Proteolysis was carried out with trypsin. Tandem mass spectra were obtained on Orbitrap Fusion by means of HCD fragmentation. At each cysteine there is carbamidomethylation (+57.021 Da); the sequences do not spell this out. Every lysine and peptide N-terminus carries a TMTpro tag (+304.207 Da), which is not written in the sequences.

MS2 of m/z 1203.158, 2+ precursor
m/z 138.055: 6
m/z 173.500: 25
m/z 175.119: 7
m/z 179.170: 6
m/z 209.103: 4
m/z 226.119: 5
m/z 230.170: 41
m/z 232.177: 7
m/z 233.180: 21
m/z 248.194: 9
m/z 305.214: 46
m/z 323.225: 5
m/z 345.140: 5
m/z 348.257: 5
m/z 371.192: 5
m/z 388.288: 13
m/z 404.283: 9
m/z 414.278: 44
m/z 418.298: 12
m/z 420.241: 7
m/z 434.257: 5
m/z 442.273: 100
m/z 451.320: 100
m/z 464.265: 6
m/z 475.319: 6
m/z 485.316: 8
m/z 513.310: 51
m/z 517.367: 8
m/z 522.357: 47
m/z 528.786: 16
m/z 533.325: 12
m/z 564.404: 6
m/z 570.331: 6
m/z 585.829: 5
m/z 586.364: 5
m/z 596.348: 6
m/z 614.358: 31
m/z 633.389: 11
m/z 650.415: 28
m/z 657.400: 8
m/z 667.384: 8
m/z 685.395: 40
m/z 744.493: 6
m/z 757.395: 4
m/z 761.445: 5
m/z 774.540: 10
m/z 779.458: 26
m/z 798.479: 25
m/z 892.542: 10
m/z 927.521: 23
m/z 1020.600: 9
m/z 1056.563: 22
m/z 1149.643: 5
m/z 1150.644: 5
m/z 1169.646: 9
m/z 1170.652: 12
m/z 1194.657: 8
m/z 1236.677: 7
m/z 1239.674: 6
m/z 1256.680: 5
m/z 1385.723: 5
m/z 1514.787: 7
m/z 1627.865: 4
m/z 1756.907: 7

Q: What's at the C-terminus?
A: That is lysine (K).

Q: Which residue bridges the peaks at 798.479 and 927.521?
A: The residue mass of glutamate (E) is 129.043, which matches the gap of 129.042.

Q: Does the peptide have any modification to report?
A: Nope.

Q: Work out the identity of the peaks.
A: [(451.32, "y1 +K"), (522.36, "y2 +A"), (650.42, "y3 +Q"), (779.46, "y4 +E"), (892.54, "y5 +L"), (1020.60, "y6 +Q"), (1149.64, "y7 +E"), (1236.68, "y8 +S"), (442.27, "b1 +H"), (513.31, "b2 +A"), (614.36, "b3 +T"), (685.40, "b4 +A"), (798.48, "b5 +L"), (927.52, "b6 +E"), (1056.56, "b7 +E"), (1169.65, "b8 +L"), (1256.68, "b9 +S"), (1385.72, "b10 +E"), (757.40, "b11++ +Q"), (633.39, "y3-NH3"), (761.45, "y4-H2O"), (596.35, "b3-H2O"), (667.38, "b4-H2O"), (414.28, "a1"), (485.32, "a2"), (586.36, "a3"), (657.40, "a4"), (1194.66, "parent-NH3++"), (345.14, "SEQ internal"), (371.19, "EQL internal"), (305.21, "whole tag"), (1150.64, "y7 isotope"), (1170.65, "b8 isotope")]

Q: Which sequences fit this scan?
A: HATALEELSEQLEQAK
P(correct): 0.99

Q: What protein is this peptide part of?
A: Myosin-10 (Myh10, Q9JLT0), residues 1201 to 1216.

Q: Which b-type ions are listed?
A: b1, b2, b3, b4, b5, b6, b7, b8, b9, b10 and b11.

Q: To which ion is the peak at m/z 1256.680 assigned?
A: It is b9 at m/z 1256.680: the first 9 residues (HATALEELS), charge 1+.